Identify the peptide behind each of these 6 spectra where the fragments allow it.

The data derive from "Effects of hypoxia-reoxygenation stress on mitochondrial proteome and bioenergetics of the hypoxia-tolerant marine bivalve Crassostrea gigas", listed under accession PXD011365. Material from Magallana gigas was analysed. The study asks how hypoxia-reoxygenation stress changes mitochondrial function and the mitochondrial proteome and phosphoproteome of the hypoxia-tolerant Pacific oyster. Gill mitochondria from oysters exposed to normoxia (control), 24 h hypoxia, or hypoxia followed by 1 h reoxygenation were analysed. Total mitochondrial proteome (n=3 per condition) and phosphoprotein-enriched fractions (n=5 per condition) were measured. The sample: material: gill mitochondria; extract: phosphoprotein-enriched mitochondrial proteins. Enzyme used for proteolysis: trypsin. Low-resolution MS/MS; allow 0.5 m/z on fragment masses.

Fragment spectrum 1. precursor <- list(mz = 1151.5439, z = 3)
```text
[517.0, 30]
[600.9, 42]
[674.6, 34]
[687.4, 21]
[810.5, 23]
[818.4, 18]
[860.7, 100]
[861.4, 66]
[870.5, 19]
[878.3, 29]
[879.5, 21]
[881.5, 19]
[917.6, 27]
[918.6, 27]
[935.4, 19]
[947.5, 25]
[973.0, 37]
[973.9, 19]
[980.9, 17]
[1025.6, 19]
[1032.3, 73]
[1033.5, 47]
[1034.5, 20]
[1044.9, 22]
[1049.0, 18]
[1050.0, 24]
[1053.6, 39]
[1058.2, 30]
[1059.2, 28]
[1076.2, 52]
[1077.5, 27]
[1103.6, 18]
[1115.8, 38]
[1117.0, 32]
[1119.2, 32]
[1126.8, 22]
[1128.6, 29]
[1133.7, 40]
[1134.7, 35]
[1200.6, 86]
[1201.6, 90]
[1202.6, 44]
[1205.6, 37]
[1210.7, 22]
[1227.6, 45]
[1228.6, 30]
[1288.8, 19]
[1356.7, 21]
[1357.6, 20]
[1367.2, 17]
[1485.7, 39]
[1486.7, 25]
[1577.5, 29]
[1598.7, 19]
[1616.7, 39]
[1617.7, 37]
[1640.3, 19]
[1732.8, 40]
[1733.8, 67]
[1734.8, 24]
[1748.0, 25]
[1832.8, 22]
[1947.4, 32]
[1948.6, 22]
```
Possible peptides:
  NNAPPPETGFGGYTSEIPFGAFPAPGPYDSQLR picked at isotope +1 (prob. 30%)
  NNAPPPETGFGGYTSEIPFGAFPAPGPYDSQ[Deamidated]LR (prob. 10%)
  N[Deamidated]NAPPPETGFGGYTSEIPFGAFPAPGPYDSQLR (prob. 10%)
  NN[Deamidated]APPPETGFGGYTSEIPFGAFPAPGPYDSQLR (prob. 5%)
Observed mass: 3451.610 Da (M+1 peak)
Annotated peaks, taking the likeliest candidate:
```text
[517.0, 30] "y9++"
[600.9, 42] "y11++"
[674.6, 34] "y12++"
[687.4, 21] "unknown"
[810.5, 23] "b16++"
[818.4, 18] "unknown"
[860.7, 100] "y16++"
[861.4, 66] "unknown"
[870.5, 19] "unknown"
[878.3, 29] "b9 or y7"
[879.5, 21] "unknown"
[881.5, 19] "unknown"
[917.6, 27] "unknown"
[918.6, 27] "unknown"
[935.4, 19] "y8"
[947.5, 25] "unknown"
[973.0, 37] "unknown"
[973.9, 19] "unknown"
[980.9, 17] "unknown"
[1025.6, 19] "unknown"
[1032.3, 73] "y9"
[1033.5, 47] "y9 M+1"
[1034.5, 20] "unknown"
[1044.9, 22] "unknown"
[1049.0, 18] "unknown"
[1050.0, 24] "unknown"
[1053.6, 39] "unknown"
[1058.2, 30] "unknown"
[1059.2, 28] "unknown"
[1076.2, 52] "unknown"
[1077.5, 27] "unknown"
[1103.6, 18] "y10"
[1115.8, 38] "unknown"
[1117.0, 32] "unknown"
[1119.2, 32] "unknown"
[1126.8, 22] "b22++"
[1128.6, 29] "unknown"
[1133.7, 40] "unknown"
[1134.7, 35] "unknown"
[1200.6, 86] "y11"
[1201.6, 90] "b24-H2O++"
[1202.6, 44] "unknown"
[1205.6, 37] "unknown"
[1210.7, 22] "b24++"
[1227.6, 45] "unknown"
[1228.6, 30] "unknown"
[1288.8, 19] "unknown"
[1356.7, 21] "unknown"
[1357.6, 20] "unknown"
[1367.2, 17] "unknown"
[1485.7, 39] "unknown"
[1486.7, 25] "unknown"
[1577.5, 29] "unknown"
[1598.7, 19] "unknown"
[1616.7, 39] "unknown"
[1617.7, 37] "unknown"
[1640.3, 19] "unknown"
[1732.8, 40] "b17"
[1733.8, 67] "unknown"
[1734.8, 24] "unknown"
[1748.0, 25] "unknown"
[1832.8, 22] "y17"
[1947.4, 32] "unknown"
[1948.6, 22] "unknown"
```

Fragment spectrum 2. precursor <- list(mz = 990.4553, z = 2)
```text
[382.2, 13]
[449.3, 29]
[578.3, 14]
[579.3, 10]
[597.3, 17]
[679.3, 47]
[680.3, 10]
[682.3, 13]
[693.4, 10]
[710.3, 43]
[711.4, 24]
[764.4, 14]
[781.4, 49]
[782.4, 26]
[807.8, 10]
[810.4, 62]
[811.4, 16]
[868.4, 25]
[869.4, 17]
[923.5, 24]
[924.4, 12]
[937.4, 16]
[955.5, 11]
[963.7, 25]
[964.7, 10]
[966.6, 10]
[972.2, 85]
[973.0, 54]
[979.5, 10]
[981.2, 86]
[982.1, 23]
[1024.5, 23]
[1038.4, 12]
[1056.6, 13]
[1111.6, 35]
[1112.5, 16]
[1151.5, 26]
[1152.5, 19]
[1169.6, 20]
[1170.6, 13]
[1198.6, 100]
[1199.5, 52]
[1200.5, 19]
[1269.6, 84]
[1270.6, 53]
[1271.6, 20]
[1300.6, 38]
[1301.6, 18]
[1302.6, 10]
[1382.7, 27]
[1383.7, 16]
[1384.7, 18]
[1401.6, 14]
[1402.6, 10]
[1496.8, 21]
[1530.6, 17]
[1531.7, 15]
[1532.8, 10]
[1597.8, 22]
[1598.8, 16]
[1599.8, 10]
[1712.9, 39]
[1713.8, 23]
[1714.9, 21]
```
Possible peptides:
  HEDTNLASSTIMTESSQK picked at isotope +1 (prob. 99%)
Intensity explained: 77%; Cleavages seen: 13 of 17; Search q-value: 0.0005; Protein: Beta-arrestin-1 (CGI_10017761, K1QR59); Observed mass: 1978.896 Da (M+1 peak)
Annotated peaks:
```text
[382.2, 13] "b3"
[449.3, 29] "y4"
[578.3, 14] "y5"
[579.3, 10] "unknown"
[597.3, 17] "b5"
[679.3, 47] "y6"
[680.3, 10] "y6 M+1"
[682.3, 13] "a6"
[693.4, 10] "b6-NH3"
[710.3, 43] "b6"
[711.4, 24] "b6 M+1"
[764.4, 14] "b7-NH3"
[781.4, 49] "b7"
[782.4, 26] "b7 M+1"
[807.8, 10] "unknown"
[810.4, 62] "y7"
[811.4, 16] "y7 M+1"
[868.4, 25] "b8"
[869.4, 17] "b8 M+1"
[923.5, 24] "y8"
[924.4, 12] "y8 M+1"
[937.4, 16] "b9-H2O"
[955.5, 11] "b9"
[963.7, 25] "unknown"
[964.7, 10] "unknown"
[966.6, 10] "unknown"
[972.2, 85] "unknown"
[973.0, 54] "unknown"
[979.5, 10] "unknown"
[981.2, 86] "precursor-H2O++"
[982.1, 23] "unknown"
[1024.5, 23] "y9"
[1038.4, 12] "b10-H2O"
[1056.6, 13] "b10"
[1111.6, 35] "y10"
[1112.5, 16] "y10 M+1"
[1151.5, 26] "b11-H2O"
[1152.5, 19] "unknown"
[1169.6, 20] "b11"
[1170.6, 13] "b11 M+1"
[1198.6, 100] "y11"
[1199.5, 52] "y11 M+1"
[1200.5, 19] "unknown"
[1269.6, 84] "y12"
[1270.6, 53] "y12 M+1"
[1271.6, 20] "unknown"
[1300.6, 38] "b12"
[1301.6, 18] "b12 M+1"
[1302.6, 10] "unknown"
[1382.7, 27] "y13"
[1383.7, 16] "unknown"
[1384.7, 18] "unknown"
[1401.6, 14] "b13"
[1402.6, 10] "b13 M+1"
[1496.8, 21] "y14"
[1530.6, 17] "b14"
[1531.7, 15] "b14 M+1"
[1532.8, 10] "unknown"
[1597.8, 22] "y15"
[1598.8, 16] "y15 M+1"
[1599.8, 10] "unknown"
[1712.9, 39] "y16"
[1713.8, 23] "y16 M+1"
[1714.9, 21] "unknown"
```

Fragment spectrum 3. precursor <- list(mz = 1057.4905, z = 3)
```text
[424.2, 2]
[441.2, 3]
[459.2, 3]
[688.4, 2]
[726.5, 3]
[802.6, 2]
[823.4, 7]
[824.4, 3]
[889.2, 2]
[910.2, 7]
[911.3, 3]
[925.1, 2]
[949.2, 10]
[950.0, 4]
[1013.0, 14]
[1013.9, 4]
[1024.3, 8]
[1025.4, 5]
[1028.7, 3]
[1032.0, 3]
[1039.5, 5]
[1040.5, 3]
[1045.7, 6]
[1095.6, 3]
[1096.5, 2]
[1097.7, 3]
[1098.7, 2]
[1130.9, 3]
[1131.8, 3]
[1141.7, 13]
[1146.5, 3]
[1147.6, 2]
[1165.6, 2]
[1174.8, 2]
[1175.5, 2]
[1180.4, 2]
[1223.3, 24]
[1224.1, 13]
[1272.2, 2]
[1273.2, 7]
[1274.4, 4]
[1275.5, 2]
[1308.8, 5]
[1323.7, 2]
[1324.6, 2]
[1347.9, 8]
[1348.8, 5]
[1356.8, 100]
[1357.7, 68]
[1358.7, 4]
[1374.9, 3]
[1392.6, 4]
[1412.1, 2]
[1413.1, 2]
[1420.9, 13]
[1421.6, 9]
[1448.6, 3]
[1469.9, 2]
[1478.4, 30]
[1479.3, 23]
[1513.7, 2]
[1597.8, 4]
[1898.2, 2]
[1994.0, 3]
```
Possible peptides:
  SQN[Deamidated]GAPAVYSAVKPSDSWTQANSPTGYEEK (prob. 80%)
Observed mass: 3169.450 Da
Annotated peaks:
```text
[424.2, 2] "unknown"
[441.2, 3] "unknown"
[459.2, 3] "b5"
[688.4, 2] "unknown"
[726.5, 3] "unknown"
[802.6, 2] "unknown"
[823.4, 7] "unknown"
[824.4, 3] "unknown"
[889.2, 2] "b9"
[910.2, 7] "y8"
[911.3, 3] "y8 M+1"
[925.1, 2] "unknown"
[949.2, 10] "y17++"
[950.0, 4] "unknown"
[1013.0, 14] "y18++"
[1013.9, 4] "unknown"
[1024.3, 8] "y9"
[1025.4, 5] "y9 M+1"
[1028.7, 3] "unknown"
[1032.0, 3] "unknown"
[1039.5, 5] "unknown"
[1040.5, 3] "unknown"
[1045.7, 6] "unknown"
[1095.6, 3] "unknown"
[1096.5, 2] "unknown"
[1097.7, 3] "y20++"
[1098.7, 2] "unknown"
[1130.9, 3] "b22++"
[1131.8, 3] "unknown"
[1141.7, 13] "y21++"
[1146.5, 3] "b12"
[1147.6, 2] "b12 M+1"
[1165.6, 2] "b23-H2O++"
[1174.8, 2] "unknown"
[1175.5, 2] "unknown"
[1180.4, 2] "unknown"
[1223.3, 24] "unknown"
[1224.1, 13] "unknown"
[1272.2, 2] "unknown"
[1273.2, 7] "unknown"
[1274.4, 4] "unknown"
[1275.5, 2] "unknown"
[1308.8, 5] "unknown"
[1323.7, 2] "unknown"
[1324.6, 2] "y12"
[1347.9, 8] "unknown"
[1348.8, 5] "unknown"
[1356.8, 100] "y25++"
[1357.7, 68] "unknown"
[1358.7, 4] "unknown"
[1374.9, 3] "unknown"
[1392.6, 4] "unknown"
[1412.1, 2] "unknown"
[1413.1, 2] "unknown"
[1420.9, 13] "y27++"
[1421.6, 9] "unknown"
[1448.6, 3] "unknown"
[1469.9, 2] "unknown"
[1478.4, 30] "y28++"
[1479.3, 23] "unknown"
[1513.7, 2] "unknown"
[1597.8, 4] "unknown"
[1898.2, 2] "unknown"
[1994.0, 3] "unknown"
```

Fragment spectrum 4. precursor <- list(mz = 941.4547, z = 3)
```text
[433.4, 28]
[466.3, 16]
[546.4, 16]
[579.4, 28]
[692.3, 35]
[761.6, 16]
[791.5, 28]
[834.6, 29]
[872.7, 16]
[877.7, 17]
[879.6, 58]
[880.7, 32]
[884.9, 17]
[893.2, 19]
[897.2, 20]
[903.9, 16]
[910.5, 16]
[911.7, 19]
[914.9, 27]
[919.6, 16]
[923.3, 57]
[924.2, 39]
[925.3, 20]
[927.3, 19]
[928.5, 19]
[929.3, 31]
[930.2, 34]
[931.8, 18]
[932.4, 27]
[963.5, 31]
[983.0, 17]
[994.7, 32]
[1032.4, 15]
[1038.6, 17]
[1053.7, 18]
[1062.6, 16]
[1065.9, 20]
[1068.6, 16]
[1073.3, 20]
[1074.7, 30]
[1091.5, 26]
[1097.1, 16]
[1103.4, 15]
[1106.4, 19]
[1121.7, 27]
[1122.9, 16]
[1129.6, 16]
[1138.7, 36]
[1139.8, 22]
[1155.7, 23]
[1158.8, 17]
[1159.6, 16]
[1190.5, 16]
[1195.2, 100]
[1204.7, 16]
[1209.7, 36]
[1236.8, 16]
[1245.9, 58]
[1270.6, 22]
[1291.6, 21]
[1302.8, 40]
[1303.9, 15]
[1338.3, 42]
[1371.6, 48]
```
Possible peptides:
  DLGIHTEMFSDSVVDLVEC[Carbamidomethyl]GAITNAK picked at isotope +1 (prob. 90%)
Intensity explained: 34%; Cleavages seen: 10 of 25; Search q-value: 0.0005; Observed mass: 2821.342 Da (M+1 peak)
Annotated peaks:
```text
[433.4, 28] "y4"
[466.3, 16] "unknown"
[546.4, 16] "y5"
[579.4, 28] "unknown"
[692.3, 35] "unknown"
[761.6, 16] "unknown"
[791.5, 28] "unknown"
[834.6, 29] "y8"
[872.7, 16] "unknown"
[877.7, 17] "unknown"
[879.6, 58] "unknown"
[880.7, 32] "unknown"
[884.9, 17] "unknown"
[893.2, 19] "unknown"
[897.2, 20] "unknown"
[903.9, 16] "unknown"
[910.5, 16] "unknown"
[911.7, 19] "unknown"
[914.9, 27] "unknown"
[919.6, 16] "unknown"
[923.3, 57] "unknown"
[924.2, 39] "unknown"
[925.3, 20] "unknown"
[927.3, 19] "unknown"
[928.5, 19] "unknown"
[929.3, 31] "unknown"
[930.2, 34] "b17++"
[931.8, 18] "unknown"
[932.4, 27] "unknown"
[963.5, 31] "y9"
[983.0, 17] "unknown"
[994.7, 32] "b18++"
[1032.4, 15] "unknown"
[1038.6, 17] "unknown"
[1053.7, 18] "unknown"
[1062.6, 16] "y10"
[1065.9, 20] "unknown"
[1068.6, 16] "unknown"
[1073.3, 20] "unknown"
[1074.7, 30] "b19++"
[1091.5, 26] "unknown"
[1097.1, 16] "unknown"
[1103.4, 15] "b20++"
[1106.4, 19] "unknown"
[1121.7, 27] "unknown"
[1122.9, 16] "unknown"
[1129.6, 16] "b21-H2O++"
[1138.7, 36] "b21++"
[1139.8, 22] "unknown"
[1155.7, 23] "unknown"
[1158.8, 17] "y11-NH3"
[1159.6, 16] "unknown"
[1190.5, 16] "unknown"
[1195.2, 100] "b22++"
[1204.7, 16] "unknown"
[1209.7, 36] "unknown"
[1236.8, 16] "b23-H2O++"
[1245.9, 58] "b23++"
[1270.6, 22] "unknown"
[1291.6, 21] "unknown"
[1302.8, 40] "b24++"
[1303.9, 15] "unknown"
[1338.3, 42] "b25++"
[1371.6, 48] "unknown"
```

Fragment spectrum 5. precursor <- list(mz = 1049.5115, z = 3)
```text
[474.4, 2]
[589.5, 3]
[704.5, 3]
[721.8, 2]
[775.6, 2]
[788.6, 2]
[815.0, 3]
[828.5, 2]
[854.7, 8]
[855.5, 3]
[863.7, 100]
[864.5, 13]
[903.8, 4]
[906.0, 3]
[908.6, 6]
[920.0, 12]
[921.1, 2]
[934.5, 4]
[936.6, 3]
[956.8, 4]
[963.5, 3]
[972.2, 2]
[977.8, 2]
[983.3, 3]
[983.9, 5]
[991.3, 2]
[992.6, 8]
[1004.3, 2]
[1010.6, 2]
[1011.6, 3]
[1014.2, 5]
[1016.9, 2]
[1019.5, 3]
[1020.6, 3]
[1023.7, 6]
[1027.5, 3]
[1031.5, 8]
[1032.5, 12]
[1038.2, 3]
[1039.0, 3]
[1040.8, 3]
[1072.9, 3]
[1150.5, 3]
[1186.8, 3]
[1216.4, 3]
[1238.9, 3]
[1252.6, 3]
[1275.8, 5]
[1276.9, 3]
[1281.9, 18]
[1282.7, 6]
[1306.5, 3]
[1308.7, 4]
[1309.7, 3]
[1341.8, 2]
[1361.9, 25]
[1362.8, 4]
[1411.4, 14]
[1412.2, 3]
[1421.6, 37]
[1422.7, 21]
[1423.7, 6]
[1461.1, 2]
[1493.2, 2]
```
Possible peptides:
  EIFGPETEYELIPGETPVEQLSVN[Deamidated]GQNR (prob. 80%)
  EIFGPETEYELIPGETPVEQLSVNGQN[Deamidated]R (prob. 5%)
Observed mass: 3145.513 Da
Annotated peaks, taking the likeliest candidate:
```text
[474.4, 2] "y4"
[589.5, 3] "unknown"
[704.5, 3] "unknown"
[721.8, 2] "unknown"
[775.6, 2] "unknown"
[788.6, 2] "b14++"
[815.0, 3] "y15++"
[828.5, 2] "unknown"
[854.7, 8] "unknown"
[855.5, 3] "unknown"
[863.7, 100] "y16++"
[864.5, 13] "unknown"
[903.8, 4] "unknown"
[906.0, 3] "unknown"
[908.6, 6] "unknown"
[920.0, 12] "y17++"
[921.1, 2] "unknown"
[934.5, 4] "unknown"
[936.6, 3] "unknown"
[956.8, 4] "unknown"
[963.5, 3] "unknown"
[972.2, 2] "unknown"
[977.8, 2] "unknown"
[983.3, 3] "unknown"
[983.9, 5] "unknown"
[991.3, 2] "unknown"
[992.6, 8] "unknown"
[1004.3, 2] "unknown"
[1010.6, 2] "unknown"
[1011.6, 3] "unknown"
[1014.2, 5] "unknown"
[1016.9, 2] "unknown"
[1019.5, 3] "unknown"
[1020.6, 3] "unknown"
[1023.7, 6] "unknown"
[1027.5, 3] "unknown"
[1031.5, 8] "unknown"
[1032.5, 12] "y19-H2O++ or y19-NH3++"
[1038.2, 3] "unknown"
[1039.0, 3] "unknown"
[1040.8, 3] "unknown"
[1072.9, 3] "unknown"
[1150.5, 3] "unknown"
[1186.8, 3] "unknown"
[1216.4, 3] "unknown"
[1238.9, 3] "unknown"
[1252.6, 3] "unknown"
[1275.8, 5] "unknown"
[1276.9, 3] "unknown"
[1281.9, 18] "unknown"
[1282.7, 6] "unknown"
[1306.5, 3] "unknown"
[1308.7, 4] "b11"
[1309.7, 3] "b11 M+1"
[1341.8, 2] "unknown"
[1361.9, 25] "unknown"
[1362.8, 4] "unknown"
[1411.4, 14] "unknown"
[1412.2, 3] "unknown"
[1421.6, 37] "b12"
[1422.7, 21] "b12 M+1"
[1423.7, 6] "unknown"
[1461.1, 2] "unknown"
[1493.2, 2] "unknown"
```

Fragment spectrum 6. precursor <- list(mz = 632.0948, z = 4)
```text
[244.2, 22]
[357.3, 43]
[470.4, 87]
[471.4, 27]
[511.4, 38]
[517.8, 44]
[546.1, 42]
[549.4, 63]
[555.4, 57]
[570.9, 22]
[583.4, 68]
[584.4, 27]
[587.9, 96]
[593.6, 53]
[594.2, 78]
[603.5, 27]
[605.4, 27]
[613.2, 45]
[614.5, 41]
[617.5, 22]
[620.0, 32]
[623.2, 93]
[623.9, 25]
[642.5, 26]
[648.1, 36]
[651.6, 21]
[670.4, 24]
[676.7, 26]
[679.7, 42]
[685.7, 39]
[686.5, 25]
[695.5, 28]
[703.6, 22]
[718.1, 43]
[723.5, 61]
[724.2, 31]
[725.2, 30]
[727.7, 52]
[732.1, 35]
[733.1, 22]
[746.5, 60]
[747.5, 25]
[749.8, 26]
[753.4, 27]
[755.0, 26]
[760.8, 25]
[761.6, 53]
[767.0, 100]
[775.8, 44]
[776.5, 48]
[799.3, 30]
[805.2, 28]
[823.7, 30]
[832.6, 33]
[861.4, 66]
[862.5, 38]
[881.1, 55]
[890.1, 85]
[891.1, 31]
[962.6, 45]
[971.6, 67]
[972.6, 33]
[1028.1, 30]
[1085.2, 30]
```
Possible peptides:
  EGKEELKEHLIDELDYILLPK picked at isotope +1 (prob. 99%)
Intensity explained: 28%; Cleavages seen: 8 of 20; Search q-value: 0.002; Observed mass: 2524.350 Da (M+1 peak)
Annotated peaks:
```text
[244.2, 22] "y2"
[357.3, 43] "y3"
[470.4, 87] "y4"
[471.4, 27] "y4 M+1"
[511.4, 38] "unknown"
[517.8, 44] "unknown"
[546.1, 42] "unknown"
[549.4, 63] "unknown"
[555.4, 57] "unknown"
[570.9, 22] "unknown"
[583.4, 68] "y5"
[584.4, 27] "y5 M+1"
[587.9, 96] "unknown"
[593.6, 53] "unknown"
[594.2, 78] "unknown"
[603.5, 27] "unknown"
[605.4, 27] "unknown"
[613.2, 45] "unknown"
[614.5, 41] "unknown"
[617.5, 22] "unknown"
[620.0, 32] "unknown"
[623.2, 93] "unknown"
[623.9, 25] "unknown"
[642.5, 26] "unknown"
[648.1, 36] "unknown"
[651.6, 21] "y16+++"
[670.4, 24] "unknown"
[676.7, 26] "unknown"
[679.7, 42] "unknown"
[685.7, 39] "unknown"
[686.5, 25] "unknown"
[695.5, 28] "unknown"
[703.6, 22] "unknown"
[718.1, 43] "unknown"
[723.5, 61] "unknown"
[724.2, 31] "unknown"
[725.2, 30] "unknown"
[727.7, 52] "unknown"
[732.1, 35] "unknown"
[733.1, 22] "unknown"
[746.5, 60] "y6"
[747.5, 25] "y6 M+1"
[749.8, 26] "unknown"
[753.4, 27] "unknown"
[755.0, 26] "unknown"
[760.8, 25] "unknown"
[761.6, 53] "unknown"
[767.0, 100] "unknown"
[775.8, 44] "b13++"
[776.5, 48] "unknown"
[799.3, 30] "unknown"
[805.2, 28] "unknown"
[823.7, 30] "unknown"
[832.6, 33] "b14++"
[861.4, 66] "y7"
[862.5, 38] "y7 M+1"
[881.1, 55] "unknown"
[890.1, 85] "b15++"
[891.1, 31] "unknown"
[962.6, 45] "unknown"
[971.6, 67] "b16++"
[972.6, 33] "unknown"
[1028.1, 30] "b17++"
[1085.2, 30] "unknown"
```